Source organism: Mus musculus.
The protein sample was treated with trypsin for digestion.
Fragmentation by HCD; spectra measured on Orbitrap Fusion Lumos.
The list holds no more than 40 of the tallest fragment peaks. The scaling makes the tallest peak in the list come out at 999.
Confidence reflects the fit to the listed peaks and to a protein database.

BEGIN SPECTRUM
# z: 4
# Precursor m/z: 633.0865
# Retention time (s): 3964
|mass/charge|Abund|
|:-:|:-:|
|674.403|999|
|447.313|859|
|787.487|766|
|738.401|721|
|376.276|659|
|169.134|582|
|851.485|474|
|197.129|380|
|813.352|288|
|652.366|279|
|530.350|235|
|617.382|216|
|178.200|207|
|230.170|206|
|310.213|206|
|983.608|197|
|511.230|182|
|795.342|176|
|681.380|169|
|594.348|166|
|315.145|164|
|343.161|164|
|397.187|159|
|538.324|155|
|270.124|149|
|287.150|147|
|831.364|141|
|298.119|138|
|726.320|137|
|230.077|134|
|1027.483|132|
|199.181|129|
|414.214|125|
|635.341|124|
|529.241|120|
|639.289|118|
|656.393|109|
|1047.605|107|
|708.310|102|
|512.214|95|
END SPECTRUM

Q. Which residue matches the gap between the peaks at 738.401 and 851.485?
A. It works out to 113.084, which fits leucine or isoleucine (L/I) (residue mass 113.084).

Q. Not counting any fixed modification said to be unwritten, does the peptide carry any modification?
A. Yes, it carries oxidation on M19 and a TMT 6/10/11-plex tag on K21.

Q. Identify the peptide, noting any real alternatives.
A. QWVDQSSPVLLDNPVLGSM[+15.9949]AK[+229.1629] (prob. 99%)

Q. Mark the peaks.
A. 169.13 -> int. PV-CO; 197.13 -> int. PV; 230.08 -> int. DN; 230.17 -> cleaved tag; 287.15 -> a2; 298.12 -> b2-NH3; 310.21 -> int. PVL; 315.15 -> b2; 343.16 -> int. VDQ; 376.28 -> y1; 397.19 -> b3-NH3; 414.21 -> b3; 447.31 -> y2; 511.23 -> b4-H2O; 512.21 -> b4-NH3; 529.24 -> b4; 530.35 -> y3-CH4SO; 538.32 -> int. PVLLD; 594.35 -> y3; 617.38 -> y4-CH4SO; 639.29 -> b5-H2O; 652.37 -> int. PVLLDN; 674.40 -> y5-CH4SO; 681.38 -> y4; 726.32 -> b6-H2O; 738.40 -> y5; 787.49 -> y6-CH4SO; 813.35 -> b7-H2O; 831.36 -> b7; 851.49 -> y6; 983.61 -> y8-CH4SO; 1027.48 -> b9; 1047.61 -> y8